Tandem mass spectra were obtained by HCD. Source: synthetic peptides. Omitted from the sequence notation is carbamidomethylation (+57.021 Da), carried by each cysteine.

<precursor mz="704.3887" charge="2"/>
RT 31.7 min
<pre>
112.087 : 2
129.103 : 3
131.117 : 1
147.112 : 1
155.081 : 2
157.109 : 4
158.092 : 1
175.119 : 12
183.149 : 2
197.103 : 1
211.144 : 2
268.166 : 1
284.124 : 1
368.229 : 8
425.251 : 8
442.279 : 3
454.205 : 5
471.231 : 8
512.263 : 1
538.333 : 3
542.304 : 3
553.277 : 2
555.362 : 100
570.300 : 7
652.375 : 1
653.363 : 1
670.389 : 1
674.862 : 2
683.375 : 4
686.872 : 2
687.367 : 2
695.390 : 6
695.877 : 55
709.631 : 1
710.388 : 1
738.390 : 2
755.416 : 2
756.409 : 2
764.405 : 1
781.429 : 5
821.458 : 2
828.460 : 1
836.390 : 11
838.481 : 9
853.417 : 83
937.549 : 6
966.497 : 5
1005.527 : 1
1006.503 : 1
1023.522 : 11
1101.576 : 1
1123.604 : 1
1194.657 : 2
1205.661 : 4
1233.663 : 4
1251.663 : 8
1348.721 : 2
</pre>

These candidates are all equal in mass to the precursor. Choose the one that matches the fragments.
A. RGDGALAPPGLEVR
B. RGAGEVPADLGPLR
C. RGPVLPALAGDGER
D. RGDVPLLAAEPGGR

Result: B, RGAGEVPADLGPLR. The number of matched b and y ions is 8 for A, 17 for B, 4 for C and 4 for D.

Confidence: 0.99
Assignments: {"y1+": 175.119, "y4+": 442.279, "y5+": 555.362, "y6+": 670.389, "y8+": 838.481, "y9+": 937.549, "y11+": 1123.604, "y12+": 1194.657, "y13+": 1251.663, "b5+": 471.231, "b6+": 570.300, "b8+": 738.390, "b9+": 853.417, "b10+": 966.497, "b11+": 1023.522, "b11++": 512.263, "b13+": 1233.663, "y1-H2O+": 157.109, "y1-NH3+": 158.092, "y3-NH3+": 368.229, "y4-NH3+": 425.251, "y5-NH3+": 538.333, "y6-H2O+": 652.375, "y6-NH3+": 653.363, "y8-NH3+": 821.458, "b2-NH3+": 197.103, "b5-NH3+": 454.205, "b6-NH3+": 553.277, "b9-NH3+": 836.390, "b11-NH3+": 1006.503, "a6+": 542.304, "a13+": 1205.661, "prec-H2O++": 695.390, "prec-NH3++": 695.877, "internal GP": 155.081, "internal PL-CO": 183.149, "internal PL": 211.144, "internal VPA": 268.166, "internal PAD": 284.124, "immonium R-NH3": 112.087}